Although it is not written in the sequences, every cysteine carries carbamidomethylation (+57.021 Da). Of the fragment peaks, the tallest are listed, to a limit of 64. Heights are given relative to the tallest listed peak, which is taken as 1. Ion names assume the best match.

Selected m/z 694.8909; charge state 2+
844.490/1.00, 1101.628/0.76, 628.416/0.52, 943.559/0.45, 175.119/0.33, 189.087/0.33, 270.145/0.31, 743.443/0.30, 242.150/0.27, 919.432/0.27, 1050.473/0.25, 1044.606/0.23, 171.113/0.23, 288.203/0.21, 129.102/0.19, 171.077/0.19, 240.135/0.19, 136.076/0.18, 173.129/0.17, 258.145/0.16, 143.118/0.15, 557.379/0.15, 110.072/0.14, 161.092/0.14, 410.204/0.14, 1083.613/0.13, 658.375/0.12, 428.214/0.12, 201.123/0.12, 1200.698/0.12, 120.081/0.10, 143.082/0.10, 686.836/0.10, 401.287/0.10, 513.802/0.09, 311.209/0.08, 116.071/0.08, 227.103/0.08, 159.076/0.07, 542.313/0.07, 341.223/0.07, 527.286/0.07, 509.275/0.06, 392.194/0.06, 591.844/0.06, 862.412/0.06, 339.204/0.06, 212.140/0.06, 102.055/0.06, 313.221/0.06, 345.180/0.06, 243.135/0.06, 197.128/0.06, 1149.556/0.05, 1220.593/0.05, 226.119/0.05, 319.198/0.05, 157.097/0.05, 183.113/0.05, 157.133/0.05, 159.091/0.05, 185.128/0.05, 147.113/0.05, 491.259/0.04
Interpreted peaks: y1 at 175.119; y2 at 288.203; y3 at 401.287; y5 at 557.379; y6 at 628.416; y7 at 743.443; y8 at 844.490; y9 at 943.559; y10 at 1044.606; y11 at 1101.628; y12 at 1200.698; b2 at 189.087; b4 at 345.180; y10-H2O^2 at 513.802; y11-H2O at 1083.613; y11-H2O^2 at 542.313; y12-H2O^2 at 591.844; b2-H2O at 171.077; b3-H2O at 270.145; b5-H2O at 428.214; b6-H2O at 527.286; a2 at 161.092; internal VG-CO at 129.102; internal VG at 157.097; internal GT at 159.076; internal TV-CO at 173.129; internal TV-H2O at 183.113; internal TV at 201.123; internal TVG-H2O at 240.135; internal TVG at 258.145
Candidate sequences:
1. STVGTVTDAGVLLR [99%]
PTMs: none
Bonds covered: 11 of 13
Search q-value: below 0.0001
Species: Frankia alni
Precursor neutral mass: 1387.767 Da
Residues the ladder does not order: S1-T2, G10-V11
Looks chimeric with: AVAVMGGCELDLR/2 at m/z 695.84, with b2 at 171.113; b3 at 242.150; y7 at 862.412; y8 at 919.432; y9 at 1050.473

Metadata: In terms of species, the sample is from Frankia alni ACN14a. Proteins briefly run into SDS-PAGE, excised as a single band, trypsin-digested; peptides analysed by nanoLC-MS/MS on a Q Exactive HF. Sample details: strain: ACN14a. Digestion was done with trypsin.